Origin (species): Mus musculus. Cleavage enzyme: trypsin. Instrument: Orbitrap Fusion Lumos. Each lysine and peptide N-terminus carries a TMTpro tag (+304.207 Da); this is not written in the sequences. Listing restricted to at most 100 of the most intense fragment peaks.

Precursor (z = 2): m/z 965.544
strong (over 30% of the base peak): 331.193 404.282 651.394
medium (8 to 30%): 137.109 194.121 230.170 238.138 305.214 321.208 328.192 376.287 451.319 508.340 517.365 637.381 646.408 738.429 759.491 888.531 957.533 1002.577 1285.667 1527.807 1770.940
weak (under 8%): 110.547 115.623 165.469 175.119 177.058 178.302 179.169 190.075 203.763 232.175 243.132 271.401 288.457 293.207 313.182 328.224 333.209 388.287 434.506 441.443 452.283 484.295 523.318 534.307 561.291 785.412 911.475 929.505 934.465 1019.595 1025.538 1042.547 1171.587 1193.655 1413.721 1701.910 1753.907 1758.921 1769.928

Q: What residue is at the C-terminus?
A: Lysine (K).

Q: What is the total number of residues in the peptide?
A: Number of residues: 11.

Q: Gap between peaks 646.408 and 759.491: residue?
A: Gap of 113.083 observed, consistent with residue mass 113.084 for leucine or isoleucine (L/I).

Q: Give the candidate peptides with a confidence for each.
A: VIELENW[Trp->Kynurenin]TEGK (high, 90%)

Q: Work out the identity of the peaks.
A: intact tag at 305.214, a1 at 376.287, b1 at 404.282, y1 at 451.319, y2 at 508.340, b2 at 517.365, y3 at 637.381, b3 at 646.408, y4 at 738.429, b4 at 759.491, b5 at 888.531, y5-NH3 at 911.475, b6 at 1002.577, y6 at 1042.547, y7 at 1171.587, y9 at 1413.721

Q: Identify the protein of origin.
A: Ethylmalonyl-CoA decarboxylase (Echdc1, Q9D9V3), residues 105 to 115.

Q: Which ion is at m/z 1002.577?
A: Ion: b6. m/z: 1002.577. Corresponds to the first 6 residues (VIELEN), charge 1+.